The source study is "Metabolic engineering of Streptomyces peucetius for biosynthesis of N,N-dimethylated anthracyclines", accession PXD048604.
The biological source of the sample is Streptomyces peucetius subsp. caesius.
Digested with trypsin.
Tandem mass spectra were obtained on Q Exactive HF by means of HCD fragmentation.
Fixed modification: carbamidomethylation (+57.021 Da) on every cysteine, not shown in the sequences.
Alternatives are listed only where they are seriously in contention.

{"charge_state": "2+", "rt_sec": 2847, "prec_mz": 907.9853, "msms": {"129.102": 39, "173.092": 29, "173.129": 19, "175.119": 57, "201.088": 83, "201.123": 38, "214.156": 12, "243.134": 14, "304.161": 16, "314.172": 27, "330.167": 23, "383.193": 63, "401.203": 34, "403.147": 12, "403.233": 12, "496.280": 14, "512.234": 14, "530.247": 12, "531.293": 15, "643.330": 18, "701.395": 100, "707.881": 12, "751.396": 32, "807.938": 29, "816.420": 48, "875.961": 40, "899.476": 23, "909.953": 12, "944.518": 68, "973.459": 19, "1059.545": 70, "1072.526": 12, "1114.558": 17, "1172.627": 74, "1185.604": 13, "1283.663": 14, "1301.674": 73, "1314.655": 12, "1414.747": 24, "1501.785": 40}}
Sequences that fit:
1. AEISLELDKN(deam)GLQVER (0.99)
Elemental formula: C77H131N21O29; Error: +7.6 ppm; Intensity explained: 83%; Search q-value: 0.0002; Protein: Glutamine synthetase (glnA, A0ABY6I4A8); Species: Streptomyces peucetius; Measured neutral mass: 1813.956 Da; Order taken from the database: A1-E2, G11-L12
Marked peaks: 175.119 [y1], 304.161 [y2], 403.233 [y3], 531.293 [y4], 701.395 [y6], 816.420 [y7], 944.518 [y8], 1059.545 [y9], 1172.627 [y10], 1301.674 [y11], 1414.747 [y12], 707.881 [y12^2], 1501.785 [y13], 751.396 [y13^2], 807.938 [y14^2], 201.088 [b2], 314.172 [b3], 401.203 [b4], 643.330 [b6], 1114.558 [b10], 1283.663 [y11-18], 383.193 [b4-18], 496.280 [b5-18], 173.092 [a2], 173.129 [IS-28 internal], 201.123 [IS internal], 243.134 [EI internal], 330.167 [EIS internal]